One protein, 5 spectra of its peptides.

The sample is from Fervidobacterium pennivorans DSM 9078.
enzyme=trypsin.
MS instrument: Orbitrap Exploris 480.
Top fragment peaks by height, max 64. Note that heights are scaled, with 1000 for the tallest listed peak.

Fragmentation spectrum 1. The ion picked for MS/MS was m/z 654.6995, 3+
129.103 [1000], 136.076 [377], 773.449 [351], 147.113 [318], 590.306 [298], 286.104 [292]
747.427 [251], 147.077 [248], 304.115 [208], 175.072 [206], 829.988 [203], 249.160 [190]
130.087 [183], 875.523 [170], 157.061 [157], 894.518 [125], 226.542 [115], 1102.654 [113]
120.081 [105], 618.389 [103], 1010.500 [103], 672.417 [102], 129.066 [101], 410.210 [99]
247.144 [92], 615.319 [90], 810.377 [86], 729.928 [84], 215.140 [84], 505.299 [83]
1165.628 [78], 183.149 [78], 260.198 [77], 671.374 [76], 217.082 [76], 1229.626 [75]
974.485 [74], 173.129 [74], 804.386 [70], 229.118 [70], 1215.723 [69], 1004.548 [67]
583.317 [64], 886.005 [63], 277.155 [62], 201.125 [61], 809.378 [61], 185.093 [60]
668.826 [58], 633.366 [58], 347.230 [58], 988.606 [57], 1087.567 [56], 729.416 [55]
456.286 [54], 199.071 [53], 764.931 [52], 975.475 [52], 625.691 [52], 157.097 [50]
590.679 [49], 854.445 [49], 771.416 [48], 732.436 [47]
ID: SSELSDKLNIKELSASLK
Chance of being right: 99%
Marked peaks: y1-H2O 129.103; y1-NH3 130.087; a2 147.077; y1 147.113; b2-H2O 157.061; b2 175.072; int. SE-H2O 199.071; y4-NH3++ 201.125; int. SE 217.082; y2 260.198; b3-H2O 286.104; b3 304.115; y3 347.230; y5 505.299; y6 618.389; y17+++ 625.691; y12++ 672.417; y7-H2O 729.416; y13++ 729.928; y7 747.427; y14-NH3++ 764.931; y14++ 773.449; y15++ 829.988; y8 875.523; y16-NH3++ 886.005; y16++ 894.518; b9 974.485; y9 988.606; b10 1087.567; y10 1102.654; y11 1215.723

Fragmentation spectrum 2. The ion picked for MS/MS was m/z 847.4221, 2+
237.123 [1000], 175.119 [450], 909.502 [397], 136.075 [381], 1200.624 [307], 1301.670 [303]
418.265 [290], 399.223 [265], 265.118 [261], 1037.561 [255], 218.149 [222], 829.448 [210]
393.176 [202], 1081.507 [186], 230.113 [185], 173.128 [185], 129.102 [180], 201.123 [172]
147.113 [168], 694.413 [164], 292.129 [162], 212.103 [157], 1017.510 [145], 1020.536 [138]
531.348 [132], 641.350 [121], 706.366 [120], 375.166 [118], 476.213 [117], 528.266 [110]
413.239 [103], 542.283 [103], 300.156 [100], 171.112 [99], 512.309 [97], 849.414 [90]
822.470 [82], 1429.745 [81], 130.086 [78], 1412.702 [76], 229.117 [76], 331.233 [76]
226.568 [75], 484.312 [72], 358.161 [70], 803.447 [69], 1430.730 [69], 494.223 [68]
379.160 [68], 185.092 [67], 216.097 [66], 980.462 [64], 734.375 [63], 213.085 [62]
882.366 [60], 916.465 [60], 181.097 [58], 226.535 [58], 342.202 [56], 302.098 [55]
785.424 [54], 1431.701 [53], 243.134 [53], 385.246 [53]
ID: TYQTYQSQYLSLAK
Chance of being right: 99%
Marked peaks: y1-H2O 129.102; y1-NH3 130.086; immonium Y 136.075; y1 147.113; y2-NH3 201.123; int. QT-H2O 212.103; int. QS 216.097; y2 218.149; int. QT 230.113; a2 237.123; b2 265.118; int. YQ 292.129; y3 331.233; b3-H2O 375.166; int. YQS 379.160; int. LSLA 385.246; b3 393.176; y4 418.265; b4-H2O 476.213; b4 494.223; y5 531.348; y6 694.413; y12-H2O++ 706.366; y7 822.470; y8 909.502; y9-NH3 1020.536; y9 1037.561; y10 1200.624; y11 1301.670; y12-NH3 1412.702

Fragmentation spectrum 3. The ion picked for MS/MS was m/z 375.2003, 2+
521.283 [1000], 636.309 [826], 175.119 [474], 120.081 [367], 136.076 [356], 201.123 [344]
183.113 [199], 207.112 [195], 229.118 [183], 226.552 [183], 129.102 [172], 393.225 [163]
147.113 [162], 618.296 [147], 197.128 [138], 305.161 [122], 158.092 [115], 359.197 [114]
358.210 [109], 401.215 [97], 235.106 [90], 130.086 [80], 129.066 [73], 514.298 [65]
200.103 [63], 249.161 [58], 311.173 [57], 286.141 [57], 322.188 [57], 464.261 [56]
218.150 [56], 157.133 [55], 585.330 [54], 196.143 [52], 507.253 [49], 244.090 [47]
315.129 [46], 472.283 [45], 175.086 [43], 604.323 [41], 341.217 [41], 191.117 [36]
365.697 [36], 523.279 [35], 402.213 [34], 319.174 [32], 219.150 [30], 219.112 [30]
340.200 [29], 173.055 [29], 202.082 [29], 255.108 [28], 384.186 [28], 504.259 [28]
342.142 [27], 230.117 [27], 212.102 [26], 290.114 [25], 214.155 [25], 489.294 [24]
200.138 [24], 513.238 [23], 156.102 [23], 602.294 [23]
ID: LDGAAFR
Chance of being right: 99%
Marked peaks: immonium F 120.081; int. GA 129.066; y1-NH3 158.092; int. DG 173.055; y1 175.119; int. AF-CO 191.117; int. GAA 200.103; a2 201.123; int. AF 219.112; b2 229.118; int. DGA 244.090; b3 286.141; y2-NH3 305.161; int. DGAA 315.129; y2 322.188; y3 393.225; y4 464.261; y5-NH3 504.259; y5 521.283; y6-H2O 618.296; y6 636.309

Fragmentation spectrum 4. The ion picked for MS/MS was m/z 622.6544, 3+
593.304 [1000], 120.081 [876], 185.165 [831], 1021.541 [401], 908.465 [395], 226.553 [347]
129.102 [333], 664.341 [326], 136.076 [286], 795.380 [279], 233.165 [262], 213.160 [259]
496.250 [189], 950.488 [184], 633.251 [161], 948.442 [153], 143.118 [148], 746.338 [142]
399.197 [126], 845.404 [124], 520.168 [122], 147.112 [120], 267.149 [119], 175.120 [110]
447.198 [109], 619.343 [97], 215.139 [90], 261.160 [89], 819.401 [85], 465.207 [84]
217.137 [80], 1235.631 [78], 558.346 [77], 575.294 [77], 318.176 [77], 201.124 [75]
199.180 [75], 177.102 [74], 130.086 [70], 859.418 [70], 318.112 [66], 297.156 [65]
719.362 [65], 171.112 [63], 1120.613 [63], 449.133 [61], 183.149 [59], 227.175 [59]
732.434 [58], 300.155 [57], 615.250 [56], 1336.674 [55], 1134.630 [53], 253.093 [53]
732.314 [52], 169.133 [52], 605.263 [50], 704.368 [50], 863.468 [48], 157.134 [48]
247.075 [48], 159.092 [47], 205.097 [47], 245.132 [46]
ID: LVSDMDALILMAPPHDK
Chance of being right: 99%
Marked peaks: y1-H2O 129.102; y1-NH3 130.086; y1 147.112; a2 185.165; int. LI-CO 199.180; b2 213.160; int. LM-CO 217.137; int. LI 227.175; int. LM 245.132; int. DM 247.075; int. HD 253.093; y5++ 297.156; int. DAL 300.155; int. MDA 318.112; y3 399.197; int. PPHD 447.198; int. SDMD 449.133; y4 496.250; y5-H2O 575.294; y5 593.304; y6 664.341; b7 732.314; y7 795.380; b8 845.404; y8 908.465; y9 1021.541; y10 1134.630
Looks chimeric with: IFGITTDVASMITDQKK (3+), giving b2 261.160; y5 619.343; y7 863.468; y11 1235.631; y12 1336.674

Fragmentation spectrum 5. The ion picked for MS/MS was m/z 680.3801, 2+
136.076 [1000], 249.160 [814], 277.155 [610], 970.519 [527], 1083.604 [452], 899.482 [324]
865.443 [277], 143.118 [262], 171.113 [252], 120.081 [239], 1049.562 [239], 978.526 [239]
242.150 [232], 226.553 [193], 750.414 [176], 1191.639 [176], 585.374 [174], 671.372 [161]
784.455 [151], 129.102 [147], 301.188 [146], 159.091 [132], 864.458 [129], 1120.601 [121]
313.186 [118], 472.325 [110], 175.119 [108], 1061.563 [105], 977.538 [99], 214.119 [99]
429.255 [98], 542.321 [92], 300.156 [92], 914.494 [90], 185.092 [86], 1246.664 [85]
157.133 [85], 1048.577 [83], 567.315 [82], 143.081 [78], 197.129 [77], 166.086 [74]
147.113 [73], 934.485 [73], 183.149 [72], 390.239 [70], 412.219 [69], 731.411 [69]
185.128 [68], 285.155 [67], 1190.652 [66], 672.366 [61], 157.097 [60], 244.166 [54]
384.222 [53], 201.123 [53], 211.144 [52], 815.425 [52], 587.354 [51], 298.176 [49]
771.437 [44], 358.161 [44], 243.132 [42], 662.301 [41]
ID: IYLADIEIQGPK
Chance of being right: 99%
Marked peaks: y1-H2O 129.102; immonium Y 136.076; y1 147.113; int. LA-CO 157.133; int. LA 185.128; int. IQ 242.150; int. IE 243.132; y2 244.166; a2 249.160; b2 277.155; int. LAD 300.156; y3 301.188; int. DIE 358.161; y7-NH3++ 384.222; b3 390.239; y4-NH3 412.219; y6 671.372; y7 784.455; y8 899.482; y9 970.519; y10 1083.604; y11 1246.664

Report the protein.
ABC-type maltose transport systems, permease component (Ferpe_0982, H9UC49).

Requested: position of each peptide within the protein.
LVSDMDALILMAPPHDK (67-83), TYQTYQSQYLSLAK (216-229), IYLADIEIQGPK (496-507), SSELSDKLNIKELSASLK (549-566), LDGAAFR (568-574).

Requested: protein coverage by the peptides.
They cover 68 of 803 residues (8%).